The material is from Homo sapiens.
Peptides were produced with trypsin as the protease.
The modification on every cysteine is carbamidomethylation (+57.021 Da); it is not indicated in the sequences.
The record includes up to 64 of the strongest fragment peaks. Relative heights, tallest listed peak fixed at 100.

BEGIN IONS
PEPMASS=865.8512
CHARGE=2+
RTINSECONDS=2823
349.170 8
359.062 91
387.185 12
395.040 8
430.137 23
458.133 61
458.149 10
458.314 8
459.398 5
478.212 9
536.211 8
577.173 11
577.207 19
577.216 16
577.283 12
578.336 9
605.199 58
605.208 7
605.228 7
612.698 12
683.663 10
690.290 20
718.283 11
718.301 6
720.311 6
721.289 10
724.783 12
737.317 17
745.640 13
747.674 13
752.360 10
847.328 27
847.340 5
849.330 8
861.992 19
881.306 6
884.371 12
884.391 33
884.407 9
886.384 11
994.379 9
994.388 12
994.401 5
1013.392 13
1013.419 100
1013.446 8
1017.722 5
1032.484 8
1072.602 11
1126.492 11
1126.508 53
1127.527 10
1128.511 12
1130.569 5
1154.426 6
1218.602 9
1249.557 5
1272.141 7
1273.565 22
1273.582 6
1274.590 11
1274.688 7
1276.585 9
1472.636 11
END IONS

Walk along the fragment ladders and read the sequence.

Precursor: m/z 865.8512; charge: 2+; neutral mass: 1729.688 Da.

y fragments, read from the C-terminus, starting with one water and one proton (19.018):
y(n) 349.170: +330.152 = residues left unassigned
y(n) 478.212: +129.042 = E
y(n) 577.283: +99.071 = V
y(n) 737.317: +160.034 = C(+57.02)
y(n) 884.391: +147.074 = F
y(n) 1013.419: +129.028 = E
y(n) 1126.508: +113.089 = L/I
y(n) 1273.582: +147.074 = F
Between the last y ion and the whole peptide (MH+): 457.11 = residues left unassigned

b series, N-terminal end first, starting from the mass of a proton (1.007):
b(n) 359.062: +358.055 = residues left unassigned
b(n) 458.133: +99.071 = V
b(n) 605.199: +147.066 = F
b(n) 718.283: +113.084 = L/I
b(n) 847.328: +129.045 = E
b(n) 994.401: +147.073 = F
b(n) 1154.426: +160.025 = C(+57.02)

The steps fix [gap 358.055]VFLEFCVE[gap 330.152], where a mass stands for residues that they leave open. Any L could be I.

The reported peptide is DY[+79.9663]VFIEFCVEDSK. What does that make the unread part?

358.055 = DY[+79.9663] (calculated 358.057)
330.152 = DSK (calculated 330.154)
Whole peptide: calculated 1729.695 Da, measured 1729.688.

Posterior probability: 0.99
Explained peaks: 1013.419 -> y8; 359.062 -> b2; 458.133 -> b3; 605.199 -> b4; 1126.508 -> y9; 884.391 -> y7; 847.328 -> b6; 430.137 -> a3; 690.290 -> a5; 577.207 -> a4; 737.317 -> y6; 577.283 -> y5; 718.283 -> b5; 478.212 -> y4; 349.170 -> y3; 1273.582 -> y10; 1154.426 -> b8; 994.401 -> b7